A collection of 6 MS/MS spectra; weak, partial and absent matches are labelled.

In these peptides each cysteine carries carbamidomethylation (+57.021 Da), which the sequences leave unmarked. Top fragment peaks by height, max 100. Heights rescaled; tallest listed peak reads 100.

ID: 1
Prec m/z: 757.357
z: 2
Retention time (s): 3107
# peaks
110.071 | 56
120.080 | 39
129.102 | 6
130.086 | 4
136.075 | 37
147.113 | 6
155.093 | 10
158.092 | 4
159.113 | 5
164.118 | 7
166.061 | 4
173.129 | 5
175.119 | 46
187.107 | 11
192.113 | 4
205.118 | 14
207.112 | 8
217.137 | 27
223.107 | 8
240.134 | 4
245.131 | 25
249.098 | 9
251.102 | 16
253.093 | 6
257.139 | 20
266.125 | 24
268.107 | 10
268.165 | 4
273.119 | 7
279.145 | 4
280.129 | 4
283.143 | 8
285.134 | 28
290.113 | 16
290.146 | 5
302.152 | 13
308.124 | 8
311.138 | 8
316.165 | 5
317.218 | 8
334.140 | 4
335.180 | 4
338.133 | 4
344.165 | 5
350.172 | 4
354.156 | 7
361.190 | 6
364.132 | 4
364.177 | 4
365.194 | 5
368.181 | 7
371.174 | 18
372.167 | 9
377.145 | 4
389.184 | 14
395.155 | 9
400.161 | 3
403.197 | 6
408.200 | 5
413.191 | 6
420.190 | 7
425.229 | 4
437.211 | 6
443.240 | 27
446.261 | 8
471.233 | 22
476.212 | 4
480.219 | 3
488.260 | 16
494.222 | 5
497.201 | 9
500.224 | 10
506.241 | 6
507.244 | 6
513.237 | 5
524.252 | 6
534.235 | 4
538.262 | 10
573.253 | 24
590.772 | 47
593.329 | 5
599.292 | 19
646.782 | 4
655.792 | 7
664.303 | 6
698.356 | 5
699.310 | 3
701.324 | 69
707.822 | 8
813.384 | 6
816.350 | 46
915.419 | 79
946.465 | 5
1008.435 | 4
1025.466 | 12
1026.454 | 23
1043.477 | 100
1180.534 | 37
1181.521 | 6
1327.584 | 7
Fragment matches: 175.119 = y1, 290.146 = y2, 437.211 = y3, 538.262 = y4, 701.324 = y5, 816.350 = y6, 915.419 = y7, 1043.477 = y8, 1180.534 = y9, 590.772 = y9^2, 664.303 = y10^2, 707.822 = y11^2, 187.107 = b2, 471.233 = b4, 599.292 = b5, 698.356 = b6, 813.384 = b7, 158.092 = y1-17, 273.119 = y2-17, 420.190 = y3-17, 400.161 = y6-17^2, 1025.466 = y8-18, 1026.454 = y8-17, 513.237 = y8-18^2, 655.792 = y10-17^2, 699.310 = y11-17^2, 316.165 = b3-18, 480.219 = b8-17^2, 159.113 = a2, 443.240 = a4, 257.139 = internal FH-28, 266.125 = internal HQ, 285.134 = internal FH, 354.156 = internal SFH-18, 365.194 = internal HQV, 372.167 = internal SFH, 413.191 = internal FHQ, 500.224 = internal SFHQ, 110.071 = immonium H, 120.080 = immonium F, 136.075 = immonium Y
Peptide: VSFHQVDYTFDR
Estimated confidence: 0.99
Modified residues: none; Cleavages seen: 11 of 11; Stretches of unproven order: none

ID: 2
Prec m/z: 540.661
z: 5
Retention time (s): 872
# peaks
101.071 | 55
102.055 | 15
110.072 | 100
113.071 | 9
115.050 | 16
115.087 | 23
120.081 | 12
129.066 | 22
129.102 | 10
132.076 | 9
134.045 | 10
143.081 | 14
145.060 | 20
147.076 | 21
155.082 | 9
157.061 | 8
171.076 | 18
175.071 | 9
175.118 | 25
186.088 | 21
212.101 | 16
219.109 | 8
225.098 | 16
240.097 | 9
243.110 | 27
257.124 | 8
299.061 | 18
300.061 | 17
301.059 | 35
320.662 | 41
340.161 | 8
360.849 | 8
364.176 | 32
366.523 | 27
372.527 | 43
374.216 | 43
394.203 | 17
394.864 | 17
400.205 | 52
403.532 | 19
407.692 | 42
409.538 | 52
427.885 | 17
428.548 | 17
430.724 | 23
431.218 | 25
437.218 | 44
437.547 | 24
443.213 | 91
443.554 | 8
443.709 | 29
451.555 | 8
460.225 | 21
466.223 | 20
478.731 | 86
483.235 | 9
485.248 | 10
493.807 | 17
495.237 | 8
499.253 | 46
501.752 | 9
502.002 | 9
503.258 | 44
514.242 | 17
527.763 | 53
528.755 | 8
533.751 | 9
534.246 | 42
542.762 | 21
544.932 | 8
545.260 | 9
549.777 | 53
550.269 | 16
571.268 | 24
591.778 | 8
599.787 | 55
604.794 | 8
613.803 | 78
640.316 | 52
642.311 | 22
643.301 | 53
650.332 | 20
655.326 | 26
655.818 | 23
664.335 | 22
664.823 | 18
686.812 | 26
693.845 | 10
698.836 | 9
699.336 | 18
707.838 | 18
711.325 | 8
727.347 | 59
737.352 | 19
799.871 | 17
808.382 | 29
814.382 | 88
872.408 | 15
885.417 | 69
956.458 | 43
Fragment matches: 175.118 = y1, 374.216 = y3, 503.258 = y4, 640.316 = y5, 320.662 = y5^2, 727.347 = y6, 364.176 = y6^2, 814.382 = y7, 407.692 = y7^2, 885.417 = y8, 443.213 = y8^2, 956.458 = y9, 478.731 = y9^2, 542.762 = y10^2, 571.268 = y11^2, 599.787 = y12^2, 643.301 = y13^2, 686.812 = y14^2, 175.071 = b2, 430.724 = b8^2, 499.253 = b9^2, 549.777 = b10^2, 613.803 = b11^2, 409.538 = b11^3, 664.335 = b12^2, 707.838 = b13^2, 808.382 = b16^2, 872.408 = b17^2, 485.248 = y4-18, 533.751 = y10-18^2, 534.246 = y10-17^2, 157.061 = b2-18, 604.794 = b11-18^2, 655.326 = b12-18^2, 655.818 = b12-17^2, 698.836 = b13-18^2, 699.336 = b13-17^2, 799.871 = b16-17^2, 147.076 = a2, 115.050 = internal GG, 115.087 = internal AA-28, 143.081 = internal AA, 145.060 = internal SG, 186.088 = internal GQ, 225.098 = internal SH, 243.110 = internal GGQ, 257.124 = internal GQA, 101.071 = immonium Q, 102.055 = immonium E, 110.072 = immonium H
Peptide: SSRQSGTRHTQTSSGGQAASSHEQAR
Estimated confidence: 0.99
Modified residues: none; Cleavages seen: 18 of 25; Stretches of unproven order: R3-R8, Q24-A25

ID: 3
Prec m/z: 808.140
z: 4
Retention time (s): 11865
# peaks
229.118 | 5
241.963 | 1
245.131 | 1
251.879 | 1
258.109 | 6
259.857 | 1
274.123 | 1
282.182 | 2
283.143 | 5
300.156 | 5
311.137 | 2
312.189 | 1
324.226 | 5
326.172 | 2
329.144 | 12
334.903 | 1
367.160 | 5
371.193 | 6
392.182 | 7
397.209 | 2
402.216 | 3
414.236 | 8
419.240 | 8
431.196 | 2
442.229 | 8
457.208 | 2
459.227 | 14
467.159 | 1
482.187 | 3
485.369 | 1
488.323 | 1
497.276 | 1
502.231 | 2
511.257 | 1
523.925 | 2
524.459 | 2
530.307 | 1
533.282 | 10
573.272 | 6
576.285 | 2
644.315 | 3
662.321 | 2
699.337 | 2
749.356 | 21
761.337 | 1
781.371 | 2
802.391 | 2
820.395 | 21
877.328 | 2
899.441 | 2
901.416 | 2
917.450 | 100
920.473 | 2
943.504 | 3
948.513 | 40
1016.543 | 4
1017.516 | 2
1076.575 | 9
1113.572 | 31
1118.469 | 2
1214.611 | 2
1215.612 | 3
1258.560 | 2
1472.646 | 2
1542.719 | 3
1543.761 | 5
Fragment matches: 419.240 = y3, 533.282 = y4, 662.321 = y5, 749.356 = y6, 820.395 = y7, 917.450 = y8, 459.227 = y8^2, 1113.572 = y10, 1214.611 = y11, 258.109 = b3, 371.193 = b4, 402.216 = y3-17, 644.315 = y5-18, 802.391 = y7-18, 899.441 = y8-18, 229.118 = internal DL, 300.156 = internal ADL, 312.189 = internal LTP, 324.226 = internal PLL, 326.172 = internal DPL, 1215.612 = y11 M+1
Peptide: AADLM[+15.9949]AYCEAHAKEDPLLTPVPASENPFR
Estimated confidence: 0.85
Modified residues: oxidation on M5; Cleavages seen: 10 of 28; Stretches of unproven order: A1-D3, M5-L18, P20-V21, P27-R29

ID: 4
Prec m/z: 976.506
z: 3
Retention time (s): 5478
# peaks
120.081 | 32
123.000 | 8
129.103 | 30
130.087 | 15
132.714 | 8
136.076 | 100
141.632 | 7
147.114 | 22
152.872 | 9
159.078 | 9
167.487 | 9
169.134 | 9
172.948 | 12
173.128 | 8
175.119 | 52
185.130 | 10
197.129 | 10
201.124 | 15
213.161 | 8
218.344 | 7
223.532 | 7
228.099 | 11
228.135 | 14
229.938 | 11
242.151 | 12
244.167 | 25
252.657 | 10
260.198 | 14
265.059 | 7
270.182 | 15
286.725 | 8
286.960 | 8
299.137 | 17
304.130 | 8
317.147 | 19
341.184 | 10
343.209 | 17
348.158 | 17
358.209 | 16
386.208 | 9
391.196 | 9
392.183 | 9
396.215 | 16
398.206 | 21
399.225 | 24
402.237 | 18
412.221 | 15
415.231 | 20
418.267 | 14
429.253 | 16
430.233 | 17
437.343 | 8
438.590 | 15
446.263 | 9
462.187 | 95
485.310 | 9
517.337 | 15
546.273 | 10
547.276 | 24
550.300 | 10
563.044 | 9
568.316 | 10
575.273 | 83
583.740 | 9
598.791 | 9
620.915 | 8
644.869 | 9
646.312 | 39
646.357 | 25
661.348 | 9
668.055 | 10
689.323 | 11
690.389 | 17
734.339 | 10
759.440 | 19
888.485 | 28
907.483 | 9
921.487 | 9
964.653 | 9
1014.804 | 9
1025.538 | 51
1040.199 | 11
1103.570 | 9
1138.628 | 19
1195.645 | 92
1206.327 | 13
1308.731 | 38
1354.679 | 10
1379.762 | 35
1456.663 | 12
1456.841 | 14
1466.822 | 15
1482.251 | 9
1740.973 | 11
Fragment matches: 175.119 = y1, 391.196 = y3, 646.357 = y6, 759.440 = y7, 888.485 = y8, 1025.538 = y9, 1138.628 = y10, 1195.645 = y11, 1308.731 = y12, 1379.762 = y13, 690.389 = y13^2, 242.151 = internal AIG, 392.183 = internal LDY, 120.081 = immonium F, 136.076 = immonium Y
Peptide: [+43.0058]-FHGEYPAKALDYLAIGIHELAAISER
Estimated confidence: 0.90
Modified residues: carbamylation on the N-terminus; Cleavages seen: 10 of 25; Stretches of unproven order: F1-L13, A21-I23, S24-E25

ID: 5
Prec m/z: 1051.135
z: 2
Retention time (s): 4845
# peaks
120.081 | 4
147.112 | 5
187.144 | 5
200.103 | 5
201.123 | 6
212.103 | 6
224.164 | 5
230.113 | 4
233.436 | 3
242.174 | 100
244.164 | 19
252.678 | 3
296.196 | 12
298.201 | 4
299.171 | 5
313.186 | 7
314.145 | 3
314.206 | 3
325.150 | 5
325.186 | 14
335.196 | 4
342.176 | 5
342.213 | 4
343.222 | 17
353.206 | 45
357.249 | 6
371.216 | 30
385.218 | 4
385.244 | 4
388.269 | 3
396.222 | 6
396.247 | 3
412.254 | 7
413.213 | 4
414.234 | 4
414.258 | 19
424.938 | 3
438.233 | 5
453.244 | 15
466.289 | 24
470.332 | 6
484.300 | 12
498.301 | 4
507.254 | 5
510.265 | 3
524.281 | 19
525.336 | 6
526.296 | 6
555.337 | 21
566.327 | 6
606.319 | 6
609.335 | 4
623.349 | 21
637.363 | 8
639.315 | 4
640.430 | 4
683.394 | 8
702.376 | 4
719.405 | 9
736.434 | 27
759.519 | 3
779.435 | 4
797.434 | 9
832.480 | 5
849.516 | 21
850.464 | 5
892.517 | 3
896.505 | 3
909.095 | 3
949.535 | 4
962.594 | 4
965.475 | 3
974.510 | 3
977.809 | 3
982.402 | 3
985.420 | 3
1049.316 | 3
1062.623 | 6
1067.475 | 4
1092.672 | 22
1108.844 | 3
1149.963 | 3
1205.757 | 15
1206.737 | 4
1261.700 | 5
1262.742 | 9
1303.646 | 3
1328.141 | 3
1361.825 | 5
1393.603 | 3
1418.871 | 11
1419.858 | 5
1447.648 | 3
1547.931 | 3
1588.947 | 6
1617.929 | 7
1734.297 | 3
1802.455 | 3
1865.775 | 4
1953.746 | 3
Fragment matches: 147.112 = y1, 244.164 = y2, 357.249 = y3, 470.332 = y4, 640.430 = y6, 1092.672 = y10, 1205.757 = y11, 1418.871 = y14, 896.505 = b9, 779.435 = b8-18
Peptide: [+42.0106]-KVTIAQGGVLPNIQAVLLPK
Estimated confidence: 0.45
Other possibilities: K[+42.0106]VTIAQGGVLPNIQAVLLPK, 0.45
These differ only in where the modification sits.

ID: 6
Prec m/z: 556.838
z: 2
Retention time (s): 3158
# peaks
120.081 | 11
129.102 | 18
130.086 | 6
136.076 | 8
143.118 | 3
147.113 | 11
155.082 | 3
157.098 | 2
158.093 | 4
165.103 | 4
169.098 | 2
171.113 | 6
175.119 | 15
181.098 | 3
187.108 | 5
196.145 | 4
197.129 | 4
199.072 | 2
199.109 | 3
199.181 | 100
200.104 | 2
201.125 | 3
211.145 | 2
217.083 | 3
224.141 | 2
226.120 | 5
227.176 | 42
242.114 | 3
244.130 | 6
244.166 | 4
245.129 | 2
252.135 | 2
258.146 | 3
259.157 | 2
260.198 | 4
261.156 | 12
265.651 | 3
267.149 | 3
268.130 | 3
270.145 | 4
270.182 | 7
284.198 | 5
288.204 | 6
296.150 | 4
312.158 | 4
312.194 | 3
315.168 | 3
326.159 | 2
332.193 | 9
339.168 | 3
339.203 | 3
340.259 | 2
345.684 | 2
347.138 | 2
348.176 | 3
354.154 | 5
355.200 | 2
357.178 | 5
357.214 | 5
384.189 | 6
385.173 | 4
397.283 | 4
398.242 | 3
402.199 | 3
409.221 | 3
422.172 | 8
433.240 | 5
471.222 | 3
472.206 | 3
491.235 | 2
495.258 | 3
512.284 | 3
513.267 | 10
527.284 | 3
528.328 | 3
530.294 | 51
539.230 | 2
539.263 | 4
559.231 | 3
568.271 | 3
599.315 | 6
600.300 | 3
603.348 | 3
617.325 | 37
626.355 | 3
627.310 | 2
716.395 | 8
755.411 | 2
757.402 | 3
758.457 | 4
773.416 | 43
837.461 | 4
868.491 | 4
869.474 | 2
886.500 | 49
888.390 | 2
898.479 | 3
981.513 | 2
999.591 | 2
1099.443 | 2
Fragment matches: 147.113 = y1, 261.156 = y2, 332.193 = y3, 433.240 = y4, 530.294 = y5, 265.651 = y5^2, 617.325 = y6, 716.395 = y7, 773.416 = y8, 886.500 = y9, 999.591 = y10, 227.176 = b2, 340.259 = b3, 397.283 = b4, 129.102 = y1-18, 130.086 = y1-17, 244.130 = y2-17, 315.168 = y3-17, 512.284 = y5-18, 513.267 = y5-17, 599.315 = y6-18, 600.300 = y6-17, 755.411 = y8-18, 868.491 = y9-18, 869.474 = y9-17, 199.181 = a2, 143.118 = internal LG-28, 157.098 = internal GV, 169.098 = internal VS-18, 171.113 = internal LG, 181.098 = internal PT-18, 187.108 = internal VS, 199.109 = internal PT, 252.135 = internal PTA-18, 270.145 = internal PTA, 270.182 = internal LGV, 284.198 = internal ILG, 357.178 = internal SPTA, 357.214 = internal LGVS, 384.189 = internal PTAN
Peptide: LILGVSPTANK
Estimated confidence: 0.99
Modified residues: none; Cleavages seen: 10 of 10; Stretches of unproven order: none

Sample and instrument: Sample: Homo sapiens. Precursors were fragmented using HCD.